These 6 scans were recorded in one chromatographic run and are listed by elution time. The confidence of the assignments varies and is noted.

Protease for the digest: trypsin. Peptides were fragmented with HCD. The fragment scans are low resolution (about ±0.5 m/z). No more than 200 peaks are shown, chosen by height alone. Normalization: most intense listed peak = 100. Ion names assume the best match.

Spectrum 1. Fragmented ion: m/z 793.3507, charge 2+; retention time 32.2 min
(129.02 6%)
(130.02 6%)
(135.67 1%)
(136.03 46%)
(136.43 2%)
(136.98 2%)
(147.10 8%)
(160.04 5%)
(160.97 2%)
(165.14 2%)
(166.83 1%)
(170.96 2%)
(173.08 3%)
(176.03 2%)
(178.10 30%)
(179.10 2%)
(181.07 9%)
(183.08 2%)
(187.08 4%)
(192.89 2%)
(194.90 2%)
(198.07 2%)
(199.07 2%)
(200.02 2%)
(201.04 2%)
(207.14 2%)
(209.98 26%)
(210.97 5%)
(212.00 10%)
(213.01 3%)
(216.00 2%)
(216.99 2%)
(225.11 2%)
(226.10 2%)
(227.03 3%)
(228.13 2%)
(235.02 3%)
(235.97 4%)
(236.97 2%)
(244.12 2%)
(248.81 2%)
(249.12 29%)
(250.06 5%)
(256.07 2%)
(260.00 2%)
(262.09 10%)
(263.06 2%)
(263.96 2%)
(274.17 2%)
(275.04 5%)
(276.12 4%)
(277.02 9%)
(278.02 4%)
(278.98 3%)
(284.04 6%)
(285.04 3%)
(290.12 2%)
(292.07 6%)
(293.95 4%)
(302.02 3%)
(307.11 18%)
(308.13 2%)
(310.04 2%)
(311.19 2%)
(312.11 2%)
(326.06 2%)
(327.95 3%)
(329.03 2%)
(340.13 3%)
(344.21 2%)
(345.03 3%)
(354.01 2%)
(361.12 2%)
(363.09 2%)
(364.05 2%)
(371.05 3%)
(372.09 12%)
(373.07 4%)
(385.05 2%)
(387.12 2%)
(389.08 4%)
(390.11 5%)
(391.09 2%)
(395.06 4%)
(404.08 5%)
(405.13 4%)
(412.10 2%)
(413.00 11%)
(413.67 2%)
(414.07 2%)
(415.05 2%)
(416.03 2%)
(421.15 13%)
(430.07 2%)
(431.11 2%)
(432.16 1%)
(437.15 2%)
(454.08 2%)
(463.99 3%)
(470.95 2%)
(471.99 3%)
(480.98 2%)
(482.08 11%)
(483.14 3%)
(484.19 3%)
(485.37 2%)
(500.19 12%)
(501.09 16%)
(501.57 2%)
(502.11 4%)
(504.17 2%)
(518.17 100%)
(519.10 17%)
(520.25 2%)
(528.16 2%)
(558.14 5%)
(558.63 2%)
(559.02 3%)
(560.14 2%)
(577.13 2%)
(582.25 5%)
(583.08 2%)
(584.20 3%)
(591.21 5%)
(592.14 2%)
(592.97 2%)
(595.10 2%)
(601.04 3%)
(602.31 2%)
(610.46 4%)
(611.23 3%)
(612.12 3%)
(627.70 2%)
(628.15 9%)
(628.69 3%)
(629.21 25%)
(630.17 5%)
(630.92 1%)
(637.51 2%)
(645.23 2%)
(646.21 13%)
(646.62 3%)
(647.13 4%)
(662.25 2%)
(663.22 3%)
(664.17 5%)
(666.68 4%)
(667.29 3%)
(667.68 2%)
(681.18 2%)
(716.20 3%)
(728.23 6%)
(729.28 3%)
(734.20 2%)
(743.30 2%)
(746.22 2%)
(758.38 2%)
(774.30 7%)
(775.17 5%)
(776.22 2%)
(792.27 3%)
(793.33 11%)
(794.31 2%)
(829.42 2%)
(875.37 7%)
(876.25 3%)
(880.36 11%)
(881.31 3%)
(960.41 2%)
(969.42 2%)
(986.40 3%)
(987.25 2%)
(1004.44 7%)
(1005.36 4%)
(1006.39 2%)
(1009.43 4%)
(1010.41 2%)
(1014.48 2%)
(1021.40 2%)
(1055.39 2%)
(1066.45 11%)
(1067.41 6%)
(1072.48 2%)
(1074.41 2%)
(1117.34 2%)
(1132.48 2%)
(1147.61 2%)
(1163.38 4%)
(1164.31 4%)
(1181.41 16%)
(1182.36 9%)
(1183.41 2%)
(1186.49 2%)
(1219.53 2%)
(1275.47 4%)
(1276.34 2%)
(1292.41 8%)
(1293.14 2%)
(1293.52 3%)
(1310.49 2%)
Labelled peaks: 147.10 y1 +K, 307.11 y2 +C[Carbamidomethyl], 421.15 y3 +N, 518.17 y4 +P, 646.21 y5 +Q, 880.36 y7 +SF, 1009.43 y8 +E, 1066.45 y9 +G, 1181.41 y10 +N[Deamidated], 277.02 b2 +IY, 130.02 y1-NH3, 500.19 y4-H2O, 501.09 y4-NH3, 629.21 y5-NH3, 387.12 b3-H2O, 249.12 a2, 136.03 immonium Y, 519.10 y4 iso1, 630.17 y5-NH3 iso1, 881.31 y7 iso1, 1010.41 y8 iso1, 1067.41 y9 iso1, 1182.36 y10 iso1
Candidate peptides:
- IYQN[Deamidated]GESFQPNC[Carbamidomethyl]K | secure, 98%
Modified residues: deamidation on N4 and carbamidomethylation on C12
Theoretical neutral mass: 1584.6879 Da
Measured neutral mass: 1584.687 Da

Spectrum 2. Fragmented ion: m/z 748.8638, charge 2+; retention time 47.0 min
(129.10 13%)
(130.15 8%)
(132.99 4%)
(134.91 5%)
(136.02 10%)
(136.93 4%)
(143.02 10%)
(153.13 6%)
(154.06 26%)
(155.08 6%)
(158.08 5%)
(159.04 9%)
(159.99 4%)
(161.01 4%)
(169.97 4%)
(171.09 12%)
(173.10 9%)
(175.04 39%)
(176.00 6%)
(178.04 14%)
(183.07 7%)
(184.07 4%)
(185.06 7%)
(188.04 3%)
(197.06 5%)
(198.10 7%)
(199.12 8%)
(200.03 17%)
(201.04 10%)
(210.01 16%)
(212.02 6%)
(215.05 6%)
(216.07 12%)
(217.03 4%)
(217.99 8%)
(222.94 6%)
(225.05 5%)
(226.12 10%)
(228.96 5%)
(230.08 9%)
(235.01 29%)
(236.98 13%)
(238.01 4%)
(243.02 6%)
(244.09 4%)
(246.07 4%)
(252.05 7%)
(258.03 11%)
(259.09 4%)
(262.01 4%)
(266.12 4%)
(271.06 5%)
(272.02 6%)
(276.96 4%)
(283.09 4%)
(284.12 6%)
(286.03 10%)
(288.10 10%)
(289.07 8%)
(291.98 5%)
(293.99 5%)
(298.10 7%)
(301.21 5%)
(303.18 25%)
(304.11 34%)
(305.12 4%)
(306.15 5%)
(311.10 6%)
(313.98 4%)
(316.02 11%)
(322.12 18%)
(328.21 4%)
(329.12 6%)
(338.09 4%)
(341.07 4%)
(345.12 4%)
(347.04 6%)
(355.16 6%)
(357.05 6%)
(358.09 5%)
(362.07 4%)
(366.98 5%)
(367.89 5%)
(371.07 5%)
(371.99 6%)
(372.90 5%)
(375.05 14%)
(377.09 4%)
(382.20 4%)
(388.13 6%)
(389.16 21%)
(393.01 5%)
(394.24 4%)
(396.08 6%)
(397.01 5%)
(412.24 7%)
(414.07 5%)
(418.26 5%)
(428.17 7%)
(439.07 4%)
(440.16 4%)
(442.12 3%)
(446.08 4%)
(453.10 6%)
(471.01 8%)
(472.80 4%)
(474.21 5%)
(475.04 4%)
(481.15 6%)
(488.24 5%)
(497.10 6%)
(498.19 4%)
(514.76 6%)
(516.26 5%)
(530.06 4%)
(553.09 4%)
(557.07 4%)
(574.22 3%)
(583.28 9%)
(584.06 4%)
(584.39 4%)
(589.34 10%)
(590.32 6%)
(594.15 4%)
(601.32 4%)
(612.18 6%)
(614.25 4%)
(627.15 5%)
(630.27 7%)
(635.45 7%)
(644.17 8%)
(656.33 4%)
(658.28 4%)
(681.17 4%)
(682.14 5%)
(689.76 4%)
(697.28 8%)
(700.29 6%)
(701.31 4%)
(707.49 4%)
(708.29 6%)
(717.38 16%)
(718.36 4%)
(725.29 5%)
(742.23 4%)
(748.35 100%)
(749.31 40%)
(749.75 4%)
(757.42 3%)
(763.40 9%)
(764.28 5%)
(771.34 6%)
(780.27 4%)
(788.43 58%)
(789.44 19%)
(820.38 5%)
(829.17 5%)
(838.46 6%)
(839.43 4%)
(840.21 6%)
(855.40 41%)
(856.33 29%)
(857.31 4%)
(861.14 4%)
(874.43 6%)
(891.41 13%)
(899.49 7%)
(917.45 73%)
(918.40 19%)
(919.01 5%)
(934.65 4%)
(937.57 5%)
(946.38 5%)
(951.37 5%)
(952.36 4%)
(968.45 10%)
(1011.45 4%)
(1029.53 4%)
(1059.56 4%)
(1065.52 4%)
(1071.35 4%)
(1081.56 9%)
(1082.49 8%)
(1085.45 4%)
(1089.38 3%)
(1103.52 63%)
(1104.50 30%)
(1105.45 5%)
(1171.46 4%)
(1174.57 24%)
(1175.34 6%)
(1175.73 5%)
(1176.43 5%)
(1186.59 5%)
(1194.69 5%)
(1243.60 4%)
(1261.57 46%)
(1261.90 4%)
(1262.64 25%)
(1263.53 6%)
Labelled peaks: 175.04 y1 +R, 288.10 y2 +L, 389.16 y3 +T, 488.24 y4 +V, 589.34 y5 +T, 717.38 y6 +Q, 788.43 y7 +A, 917.45 y8 +E, 1103.52 y9 +W, 1174.57 y10 +A, 1261.57 y11 +S, 235.01 b2 +SM[Oxidation], 322.12 b3 +S, 393.01 b4 +A, 708.29 b6 +WE, 158.08 y1-NH3, 771.34 y7-NH3, 1243.60 y11-H2O, 304.11 b3-H2O, 375.05 b4-H2O, 1089.38 b10-H2O, 159.04 immonium W, 718.36 y6 iso1, 789.44 y7 iso1, 918.40 y8 iso1, 1104.50 y9 iso1
Candidate peptides:
- SM[Oxidation]SAWEAQTVTLR isolated at M+1 | secure, 99%
Modified residues: oxidation on M2
Theoretical neutral mass: 1494.7137 Da
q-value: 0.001
Measured neutral mass: 1495.713 Da (M+1 peak)

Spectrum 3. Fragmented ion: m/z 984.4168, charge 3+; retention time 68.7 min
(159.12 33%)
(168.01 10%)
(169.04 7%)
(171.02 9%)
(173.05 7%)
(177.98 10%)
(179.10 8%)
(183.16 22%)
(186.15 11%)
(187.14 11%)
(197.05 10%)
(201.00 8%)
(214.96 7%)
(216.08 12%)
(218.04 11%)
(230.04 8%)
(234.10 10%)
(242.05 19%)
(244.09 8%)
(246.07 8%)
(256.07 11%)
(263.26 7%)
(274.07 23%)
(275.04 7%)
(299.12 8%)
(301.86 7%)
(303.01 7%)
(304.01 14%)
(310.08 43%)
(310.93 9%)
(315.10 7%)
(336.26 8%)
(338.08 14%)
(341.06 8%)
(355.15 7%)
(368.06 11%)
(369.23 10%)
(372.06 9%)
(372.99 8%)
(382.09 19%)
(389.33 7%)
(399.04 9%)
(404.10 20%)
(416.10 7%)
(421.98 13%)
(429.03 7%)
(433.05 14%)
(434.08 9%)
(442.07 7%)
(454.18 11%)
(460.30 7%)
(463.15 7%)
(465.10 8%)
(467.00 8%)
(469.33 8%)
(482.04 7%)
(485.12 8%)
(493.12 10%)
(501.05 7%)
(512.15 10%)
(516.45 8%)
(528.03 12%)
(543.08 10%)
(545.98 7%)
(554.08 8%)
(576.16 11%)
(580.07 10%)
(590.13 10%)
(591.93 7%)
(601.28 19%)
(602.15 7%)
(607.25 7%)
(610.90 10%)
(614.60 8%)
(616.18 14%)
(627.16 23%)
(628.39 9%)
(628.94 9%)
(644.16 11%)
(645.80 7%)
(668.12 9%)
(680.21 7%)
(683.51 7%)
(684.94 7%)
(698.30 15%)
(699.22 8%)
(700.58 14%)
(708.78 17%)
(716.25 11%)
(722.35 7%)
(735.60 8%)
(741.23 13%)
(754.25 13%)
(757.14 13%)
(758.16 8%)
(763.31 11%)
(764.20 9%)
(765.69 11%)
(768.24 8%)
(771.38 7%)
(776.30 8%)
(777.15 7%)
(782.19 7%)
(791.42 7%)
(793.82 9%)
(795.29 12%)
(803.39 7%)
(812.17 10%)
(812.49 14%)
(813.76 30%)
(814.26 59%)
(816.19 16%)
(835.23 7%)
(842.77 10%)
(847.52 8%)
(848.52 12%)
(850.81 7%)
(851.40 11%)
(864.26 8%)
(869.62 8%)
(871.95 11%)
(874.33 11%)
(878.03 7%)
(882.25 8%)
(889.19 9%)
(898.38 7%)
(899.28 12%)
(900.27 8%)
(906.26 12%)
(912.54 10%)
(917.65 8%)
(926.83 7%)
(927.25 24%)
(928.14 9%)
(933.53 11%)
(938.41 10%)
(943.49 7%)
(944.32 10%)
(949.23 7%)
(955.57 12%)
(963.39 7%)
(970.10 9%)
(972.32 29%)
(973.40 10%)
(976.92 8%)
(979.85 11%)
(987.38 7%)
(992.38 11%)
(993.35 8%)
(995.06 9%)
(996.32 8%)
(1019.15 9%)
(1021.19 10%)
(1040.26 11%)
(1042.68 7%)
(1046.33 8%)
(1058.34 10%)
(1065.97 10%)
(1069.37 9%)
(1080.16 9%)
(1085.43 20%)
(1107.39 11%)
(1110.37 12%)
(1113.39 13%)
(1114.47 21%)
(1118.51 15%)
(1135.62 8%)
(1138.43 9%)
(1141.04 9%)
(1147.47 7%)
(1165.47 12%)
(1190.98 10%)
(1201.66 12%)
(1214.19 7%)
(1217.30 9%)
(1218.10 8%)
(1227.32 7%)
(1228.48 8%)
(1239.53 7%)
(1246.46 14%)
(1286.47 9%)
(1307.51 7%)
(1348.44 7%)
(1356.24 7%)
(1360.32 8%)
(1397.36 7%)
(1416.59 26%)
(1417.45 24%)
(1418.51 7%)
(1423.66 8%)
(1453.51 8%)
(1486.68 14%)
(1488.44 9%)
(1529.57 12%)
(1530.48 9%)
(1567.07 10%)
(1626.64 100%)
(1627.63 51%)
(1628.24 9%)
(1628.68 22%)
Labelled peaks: 627.16 y5, 698.30 y6 +A, 972.32 y8 +C[Carbamidomethyl]N, 1085.43 y9 +L, 1416.59 y12 +GNC[Carbamidomethyl], 708.78 y12++, 1529.57 y13 +I, 1626.64 y14 +P, 814.26 y14++, 338.08 b2 +[Carbamyl]-MY, 741.23 b6, 927.25 b8 +GE, 1113.39 b9 +W, 768.24 b13++, 416.10 y3-NH3, 795.29 y7-NH3, 310.08 a2, 899.28 a8, 159.12 immonium W, 699.22 y6 iso1, 928.14 b8 iso1, 973.40 y8 iso1, 1417.45 y12 iso1, 1530.48 y13 iso1, 1627.63 y14 iso1
Candidate peptides:
- [Carbamyl]-MYC[Carbamidomethyl]GADGEWLVPIGNC[Carbamidomethyl]LC[Carbamidomethyl]NAGHEER | probable, 85%
- anything else | outside chance, 15%
Modified residues: carbamylation on the N-terminus, carbamidomethylation on C3, carbamidomethylation on C16 and carbamidomethylation on C18
Theoretical neutral mass: 2950.2255 Da
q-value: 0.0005
Measured neutral mass: 2950.229 Da

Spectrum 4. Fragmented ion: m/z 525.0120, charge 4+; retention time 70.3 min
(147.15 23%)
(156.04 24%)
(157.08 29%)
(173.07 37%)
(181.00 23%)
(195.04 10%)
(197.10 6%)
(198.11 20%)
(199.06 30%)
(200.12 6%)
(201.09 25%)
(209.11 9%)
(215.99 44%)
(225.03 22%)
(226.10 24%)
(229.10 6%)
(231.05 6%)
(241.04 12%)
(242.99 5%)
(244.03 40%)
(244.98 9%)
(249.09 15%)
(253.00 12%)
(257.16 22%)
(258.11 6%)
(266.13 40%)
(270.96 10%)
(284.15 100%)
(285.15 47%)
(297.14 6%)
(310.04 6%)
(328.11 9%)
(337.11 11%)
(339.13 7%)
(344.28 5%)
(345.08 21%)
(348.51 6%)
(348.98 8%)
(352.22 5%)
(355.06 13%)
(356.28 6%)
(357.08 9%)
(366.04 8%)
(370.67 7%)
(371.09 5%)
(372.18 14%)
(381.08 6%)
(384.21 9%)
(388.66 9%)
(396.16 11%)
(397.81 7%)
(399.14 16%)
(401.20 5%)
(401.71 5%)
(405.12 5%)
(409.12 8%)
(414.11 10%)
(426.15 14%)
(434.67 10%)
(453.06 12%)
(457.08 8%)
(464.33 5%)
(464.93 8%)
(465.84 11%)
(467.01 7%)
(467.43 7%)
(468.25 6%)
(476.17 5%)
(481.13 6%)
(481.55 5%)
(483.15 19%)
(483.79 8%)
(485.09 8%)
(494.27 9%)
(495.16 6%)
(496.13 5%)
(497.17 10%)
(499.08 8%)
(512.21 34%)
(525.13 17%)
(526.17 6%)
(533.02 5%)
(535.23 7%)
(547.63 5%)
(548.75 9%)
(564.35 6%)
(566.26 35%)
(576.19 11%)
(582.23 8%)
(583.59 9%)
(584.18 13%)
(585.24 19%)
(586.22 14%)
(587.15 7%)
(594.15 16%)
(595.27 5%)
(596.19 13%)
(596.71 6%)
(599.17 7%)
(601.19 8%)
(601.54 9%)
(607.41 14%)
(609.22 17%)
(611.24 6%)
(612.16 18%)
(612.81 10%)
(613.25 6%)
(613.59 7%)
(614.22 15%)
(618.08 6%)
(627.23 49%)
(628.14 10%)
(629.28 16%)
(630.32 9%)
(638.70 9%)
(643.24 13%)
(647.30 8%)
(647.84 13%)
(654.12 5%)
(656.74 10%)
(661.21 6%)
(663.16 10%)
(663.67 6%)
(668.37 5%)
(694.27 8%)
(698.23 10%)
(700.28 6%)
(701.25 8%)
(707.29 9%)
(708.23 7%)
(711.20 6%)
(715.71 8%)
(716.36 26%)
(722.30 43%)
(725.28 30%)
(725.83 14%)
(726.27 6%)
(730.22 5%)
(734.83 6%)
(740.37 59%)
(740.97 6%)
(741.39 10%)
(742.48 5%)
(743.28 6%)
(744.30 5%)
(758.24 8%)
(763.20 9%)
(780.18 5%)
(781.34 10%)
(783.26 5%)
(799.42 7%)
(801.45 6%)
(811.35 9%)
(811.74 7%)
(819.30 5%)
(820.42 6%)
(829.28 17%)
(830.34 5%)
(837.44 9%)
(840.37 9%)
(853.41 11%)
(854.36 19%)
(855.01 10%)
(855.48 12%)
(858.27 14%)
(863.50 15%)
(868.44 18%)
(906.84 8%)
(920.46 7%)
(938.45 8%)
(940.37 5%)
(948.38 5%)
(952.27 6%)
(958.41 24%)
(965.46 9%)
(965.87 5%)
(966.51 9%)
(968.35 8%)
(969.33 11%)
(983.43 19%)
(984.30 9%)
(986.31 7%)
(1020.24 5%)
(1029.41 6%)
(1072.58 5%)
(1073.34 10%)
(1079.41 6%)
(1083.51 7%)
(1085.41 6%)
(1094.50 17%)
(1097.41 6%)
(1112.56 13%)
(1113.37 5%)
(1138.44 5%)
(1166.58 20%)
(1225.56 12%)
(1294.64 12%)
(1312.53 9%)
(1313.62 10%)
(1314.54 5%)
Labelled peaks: 147.15 y1 +K, 284.15 y2 +H, 399.14 y3 +D, 512.21 y4 +L, 627.23 y5 +D, 740.37 y6 +L, 868.44 y7 +K, 983.43 y8 +D, 1112.56 y9 +E, 1225.56 y10 +L, 1312.53 y11 +S, 656.74 y11++, 725.28 y12++ +H, 863.50 y14++ +EF, 157.08 b1 +[Carbamyl]-L, 244.03 b2 +S, 372.18 b3 +Q, 266.13 y2-H2O, 494.27 y4-H2O, 226.10 b2-H2O, 215.99 a2, 483.15 b4-H2O or y8-H2O++, 854.36 b7-H2O or y14-H2O++, 628.14 y5 iso1, 984.30 y8 iso1, 1113.37 y9 iso1
Candidate peptides:
- [Carbamyl]-LSQEFHSLEDKLDLDHK | favoured, 70%
- anything else | outside chance, 30%
Measured neutral mass: 2096.019 Da

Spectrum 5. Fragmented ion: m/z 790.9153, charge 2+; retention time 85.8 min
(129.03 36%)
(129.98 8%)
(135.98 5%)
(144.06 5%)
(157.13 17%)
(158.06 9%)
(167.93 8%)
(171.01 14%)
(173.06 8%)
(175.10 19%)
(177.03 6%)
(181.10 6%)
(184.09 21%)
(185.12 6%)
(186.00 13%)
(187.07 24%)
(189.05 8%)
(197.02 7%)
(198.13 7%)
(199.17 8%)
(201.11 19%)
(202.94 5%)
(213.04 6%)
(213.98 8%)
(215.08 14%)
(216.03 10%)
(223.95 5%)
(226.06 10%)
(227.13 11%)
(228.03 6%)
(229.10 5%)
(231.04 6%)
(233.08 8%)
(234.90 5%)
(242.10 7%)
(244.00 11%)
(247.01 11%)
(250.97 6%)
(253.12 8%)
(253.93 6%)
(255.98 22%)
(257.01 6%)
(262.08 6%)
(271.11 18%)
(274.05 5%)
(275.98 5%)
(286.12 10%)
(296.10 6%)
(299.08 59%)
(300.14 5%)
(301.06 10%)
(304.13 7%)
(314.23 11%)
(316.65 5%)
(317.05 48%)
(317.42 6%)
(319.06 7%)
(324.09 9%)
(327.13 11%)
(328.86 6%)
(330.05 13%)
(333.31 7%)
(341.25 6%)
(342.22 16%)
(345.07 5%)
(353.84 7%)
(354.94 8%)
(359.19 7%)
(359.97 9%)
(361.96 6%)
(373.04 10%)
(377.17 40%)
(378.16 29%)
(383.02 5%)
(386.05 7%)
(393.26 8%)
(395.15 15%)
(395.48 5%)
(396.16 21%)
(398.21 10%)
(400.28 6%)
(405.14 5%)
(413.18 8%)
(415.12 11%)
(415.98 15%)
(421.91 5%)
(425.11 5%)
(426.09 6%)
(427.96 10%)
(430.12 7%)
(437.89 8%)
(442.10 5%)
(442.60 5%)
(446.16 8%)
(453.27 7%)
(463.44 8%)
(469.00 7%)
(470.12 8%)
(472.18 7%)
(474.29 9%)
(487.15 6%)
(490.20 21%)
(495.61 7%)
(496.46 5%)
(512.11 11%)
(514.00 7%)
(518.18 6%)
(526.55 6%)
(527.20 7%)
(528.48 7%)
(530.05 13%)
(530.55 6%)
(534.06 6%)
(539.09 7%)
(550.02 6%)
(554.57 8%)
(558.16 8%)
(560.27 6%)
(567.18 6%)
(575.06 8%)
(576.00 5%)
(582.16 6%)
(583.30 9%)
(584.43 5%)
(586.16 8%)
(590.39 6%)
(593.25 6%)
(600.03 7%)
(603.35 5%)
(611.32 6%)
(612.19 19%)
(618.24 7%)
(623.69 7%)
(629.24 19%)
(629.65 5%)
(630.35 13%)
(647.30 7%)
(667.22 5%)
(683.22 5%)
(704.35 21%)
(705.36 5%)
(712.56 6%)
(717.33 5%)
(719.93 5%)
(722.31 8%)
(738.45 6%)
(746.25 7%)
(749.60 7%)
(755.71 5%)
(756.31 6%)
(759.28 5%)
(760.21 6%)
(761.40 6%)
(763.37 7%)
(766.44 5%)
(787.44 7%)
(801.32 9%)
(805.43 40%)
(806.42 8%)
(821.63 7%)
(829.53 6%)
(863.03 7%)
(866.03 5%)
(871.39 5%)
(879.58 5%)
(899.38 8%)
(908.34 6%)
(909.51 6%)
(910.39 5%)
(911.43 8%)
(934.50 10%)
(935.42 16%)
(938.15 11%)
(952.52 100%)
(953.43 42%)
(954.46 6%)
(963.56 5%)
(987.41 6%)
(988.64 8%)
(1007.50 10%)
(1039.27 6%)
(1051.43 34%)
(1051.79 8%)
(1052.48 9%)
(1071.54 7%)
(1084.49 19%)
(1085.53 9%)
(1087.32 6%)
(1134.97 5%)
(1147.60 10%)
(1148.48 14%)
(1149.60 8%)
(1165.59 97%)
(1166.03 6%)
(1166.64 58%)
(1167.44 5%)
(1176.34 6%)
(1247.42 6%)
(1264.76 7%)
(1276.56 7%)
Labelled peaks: 175.10 y1 +R, 377.17 y3 +TT, 490.20 y4 +L, 603.35 y5 +I, 704.35 y6 +T, 805.43 y7 +T, 952.52 y8 +F, 1051.43 y9 +V, 1165.59 y10 +N, 583.30 y10++, 1264.76 y11 +V, 317.05 b3 +[Carbamyl]-GTD, 415.98 b4 +V, 530.05 b5 +N, 629.24 b6 +V, 157.13 y1-H2O, 359.19 y3-H2O, 787.44 y7-H2O, 934.50 y8-H2O, 1147.60 y10-H2O, 184.09 b2-H2O, 299.08 b3-H2O, 398.21 b4-H2O, 512.11 b5-H2O, 611.32 b6-H2O, 612.19 b6-NH3, 759.28 b7-NH3, 705.36 y6 iso1, 806.42 y7 iso1, 953.43 y8 iso1
Candidate peptides:
- [Carbamyl]-GTDVNVFTTILTTR | favoured, 80%
- anything else | outside chance, 20%
Measured neutral mass: 1579.816 Da

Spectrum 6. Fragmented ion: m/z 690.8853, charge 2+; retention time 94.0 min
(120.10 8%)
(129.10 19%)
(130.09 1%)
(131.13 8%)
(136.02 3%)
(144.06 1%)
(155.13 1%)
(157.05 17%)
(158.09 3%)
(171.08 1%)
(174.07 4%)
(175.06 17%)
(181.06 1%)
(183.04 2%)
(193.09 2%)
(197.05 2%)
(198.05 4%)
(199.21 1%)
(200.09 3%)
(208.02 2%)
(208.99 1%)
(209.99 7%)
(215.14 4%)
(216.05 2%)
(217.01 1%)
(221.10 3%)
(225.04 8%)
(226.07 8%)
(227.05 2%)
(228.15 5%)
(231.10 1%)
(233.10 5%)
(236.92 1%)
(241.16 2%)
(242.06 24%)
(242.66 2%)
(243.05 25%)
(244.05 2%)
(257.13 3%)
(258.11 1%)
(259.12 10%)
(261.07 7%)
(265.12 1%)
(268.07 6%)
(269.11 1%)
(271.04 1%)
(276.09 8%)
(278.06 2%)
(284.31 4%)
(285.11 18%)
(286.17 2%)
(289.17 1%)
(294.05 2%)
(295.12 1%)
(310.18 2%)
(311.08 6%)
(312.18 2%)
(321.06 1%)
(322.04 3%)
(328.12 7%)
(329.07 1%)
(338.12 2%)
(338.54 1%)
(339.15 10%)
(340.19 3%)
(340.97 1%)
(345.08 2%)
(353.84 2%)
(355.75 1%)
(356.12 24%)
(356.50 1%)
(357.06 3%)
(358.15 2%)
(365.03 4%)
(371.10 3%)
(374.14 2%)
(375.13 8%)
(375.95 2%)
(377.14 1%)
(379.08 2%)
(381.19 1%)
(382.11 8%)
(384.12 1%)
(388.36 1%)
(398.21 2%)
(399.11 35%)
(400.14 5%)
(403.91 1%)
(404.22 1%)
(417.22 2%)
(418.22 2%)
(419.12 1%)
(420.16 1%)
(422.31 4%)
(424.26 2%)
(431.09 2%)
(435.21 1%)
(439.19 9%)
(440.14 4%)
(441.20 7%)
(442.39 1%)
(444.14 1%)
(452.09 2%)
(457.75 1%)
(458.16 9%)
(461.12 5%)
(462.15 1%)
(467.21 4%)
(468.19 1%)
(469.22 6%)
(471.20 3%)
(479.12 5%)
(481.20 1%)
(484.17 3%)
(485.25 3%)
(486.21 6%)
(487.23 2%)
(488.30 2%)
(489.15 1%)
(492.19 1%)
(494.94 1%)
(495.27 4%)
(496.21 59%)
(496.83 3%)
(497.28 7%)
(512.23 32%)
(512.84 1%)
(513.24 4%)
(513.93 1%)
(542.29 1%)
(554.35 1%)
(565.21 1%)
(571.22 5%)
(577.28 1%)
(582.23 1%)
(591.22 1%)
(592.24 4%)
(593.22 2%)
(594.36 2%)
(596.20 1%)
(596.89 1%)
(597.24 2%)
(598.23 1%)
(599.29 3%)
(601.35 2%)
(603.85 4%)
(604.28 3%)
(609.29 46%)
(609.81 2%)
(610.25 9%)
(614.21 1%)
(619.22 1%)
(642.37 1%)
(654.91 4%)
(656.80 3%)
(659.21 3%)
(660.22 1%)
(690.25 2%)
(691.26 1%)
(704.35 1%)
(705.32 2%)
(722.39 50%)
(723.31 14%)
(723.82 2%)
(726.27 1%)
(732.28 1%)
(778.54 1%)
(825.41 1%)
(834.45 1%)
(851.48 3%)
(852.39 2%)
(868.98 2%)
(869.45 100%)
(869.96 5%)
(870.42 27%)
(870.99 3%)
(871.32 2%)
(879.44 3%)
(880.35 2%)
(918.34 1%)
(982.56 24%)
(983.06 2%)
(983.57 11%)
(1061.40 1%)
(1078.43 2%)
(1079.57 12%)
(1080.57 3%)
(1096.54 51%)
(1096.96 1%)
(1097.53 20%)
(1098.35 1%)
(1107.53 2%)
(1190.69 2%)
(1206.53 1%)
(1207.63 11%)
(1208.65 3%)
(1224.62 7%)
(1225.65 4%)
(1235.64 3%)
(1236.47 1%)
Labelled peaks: 175.06 y1 +R, 276.09 y2 +T, 439.19 y3 +Y, 496.21 y4 +G, 609.29 y5 +I, 722.39 y6 +L, 869.45 y7 +F, 982.56 y8 +L, 1096.54 y9 +N, 1224.62 y10 +Q, 157.05 b1 +[Carbamyl]-L, 285.11 b2 +Q, 399.11 b3 +N, 512.23 b4 +L, 659.21 b5 +F, 259.12 y2-NH3, 592.24 y5-NH3, 705.32 y6-NH3, 851.48 y7-H2O, 1079.57 y9-NH3, 1207.63 y10-NH3, 268.07 b2-NH3, 382.11 b3-NH3, 495.27 b4-NH3, 129.10 a1, 257.13 a2, 371.10 a3, 484.17 a4, 120.10 immonium F, 136.02 immonium Y, 400.14 b3 iso1, 660.22 b5 iso1, 723.31 y6 iso1, 1080.57 y9-NH3 iso1, 1208.65 y10-NH3 iso1, 1225.65 y10 iso1
Candidate peptides:
- [Carbamyl]-LQNLFLIGYTR | probable, 85%
- anything else | outside chance, 15%
Modified residues: carbamylation on the N-terminus
Theoretical neutral mass: 1379.7561 Da
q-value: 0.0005
Measured neutral mass: 1379.756 Da